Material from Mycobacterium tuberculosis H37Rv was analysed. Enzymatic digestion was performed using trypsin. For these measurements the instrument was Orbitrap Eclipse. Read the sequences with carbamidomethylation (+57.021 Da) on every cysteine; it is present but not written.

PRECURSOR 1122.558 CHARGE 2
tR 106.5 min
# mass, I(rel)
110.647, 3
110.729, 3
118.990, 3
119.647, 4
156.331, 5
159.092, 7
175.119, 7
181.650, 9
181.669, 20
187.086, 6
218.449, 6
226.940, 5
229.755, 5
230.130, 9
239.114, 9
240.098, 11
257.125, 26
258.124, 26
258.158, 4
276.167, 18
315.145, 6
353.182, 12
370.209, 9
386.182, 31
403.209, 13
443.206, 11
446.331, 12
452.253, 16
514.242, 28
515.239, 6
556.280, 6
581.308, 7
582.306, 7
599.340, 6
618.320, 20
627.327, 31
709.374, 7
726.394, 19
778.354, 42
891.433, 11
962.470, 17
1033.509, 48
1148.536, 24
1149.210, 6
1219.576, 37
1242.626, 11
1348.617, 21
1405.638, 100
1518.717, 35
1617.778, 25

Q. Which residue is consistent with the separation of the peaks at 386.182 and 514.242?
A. Observed difference: 128.060. Matching residue: glutamine (Q). Residue mass: 128.059.

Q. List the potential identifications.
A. AWQQIVLGEADAAICGGVETR
Probability correct: 99%
Lower-ranked matches: none close

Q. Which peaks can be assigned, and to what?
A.
175.119  y1
276.167  y2
618.320  y6
778.354  y7
891.433  y8
962.470  y9
1033.509  y10
1148.536  y11
1219.576  y12
1348.617  y13
1405.638  y14
1518.717  y15
1617.778  y16
258.124  b2
386.182  b3
514.242  b4
627.327  b5
726.394  b6
258.158  y2-H2O
709.374  b6-NH3
230.130  a2
257.125  internal QQ
315.145  internal WQ
370.209  internal QQI
443.206  internal WQQ
159.092  immonium W